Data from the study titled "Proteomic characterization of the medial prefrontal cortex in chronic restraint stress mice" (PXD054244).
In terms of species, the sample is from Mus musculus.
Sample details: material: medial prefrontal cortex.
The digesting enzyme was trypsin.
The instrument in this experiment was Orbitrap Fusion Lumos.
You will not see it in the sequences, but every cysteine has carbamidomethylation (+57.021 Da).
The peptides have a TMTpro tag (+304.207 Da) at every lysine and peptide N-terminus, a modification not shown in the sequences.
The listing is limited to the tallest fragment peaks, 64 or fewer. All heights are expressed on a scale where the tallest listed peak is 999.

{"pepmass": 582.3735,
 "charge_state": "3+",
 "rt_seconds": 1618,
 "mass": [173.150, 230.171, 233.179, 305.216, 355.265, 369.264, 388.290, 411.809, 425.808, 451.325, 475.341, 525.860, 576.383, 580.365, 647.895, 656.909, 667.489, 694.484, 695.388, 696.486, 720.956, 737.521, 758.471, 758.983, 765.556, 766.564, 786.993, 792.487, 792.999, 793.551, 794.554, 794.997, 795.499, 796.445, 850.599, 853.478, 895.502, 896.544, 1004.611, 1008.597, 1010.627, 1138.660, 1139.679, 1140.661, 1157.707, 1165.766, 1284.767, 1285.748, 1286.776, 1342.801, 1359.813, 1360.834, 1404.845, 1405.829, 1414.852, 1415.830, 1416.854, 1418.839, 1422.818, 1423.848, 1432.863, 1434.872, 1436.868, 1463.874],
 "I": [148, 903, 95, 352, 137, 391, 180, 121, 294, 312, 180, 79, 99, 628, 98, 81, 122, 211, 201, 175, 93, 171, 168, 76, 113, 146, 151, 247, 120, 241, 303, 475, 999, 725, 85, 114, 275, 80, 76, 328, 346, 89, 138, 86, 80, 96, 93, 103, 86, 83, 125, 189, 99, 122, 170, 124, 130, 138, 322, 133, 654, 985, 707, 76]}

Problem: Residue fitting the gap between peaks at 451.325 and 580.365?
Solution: The gap is 129.040, which matches glutamate (E), residue mass 129.043.

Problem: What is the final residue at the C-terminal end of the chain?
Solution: Residue: lysine (K).

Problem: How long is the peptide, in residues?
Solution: Length: 7 residues.

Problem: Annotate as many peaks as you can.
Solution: 451.325 -> y_1 | 580.365 -> y_2 | 695.388 -> y_3 | 796.445 -> y_4 | 895.502 -> y_5 | 1008.597 -> y_6 | 737.521 -> b_1 | 369.264 -> b_1^2 | 850.599 -> b_2 | 425.808 -> b_2^2 | 475.341 -> b_3^2 | 525.860 -> b_4^2 | 1165.766 -> b_5 | 647.895 -> b_6^2 | 305.216 -> intact tag

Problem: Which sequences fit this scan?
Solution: KLVTDEK
Posterior probability: 99%
Lower-ranked matches: none in contention

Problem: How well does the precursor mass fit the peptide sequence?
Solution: Theoretical m/z 582.3712; mass error +4.0 ppm.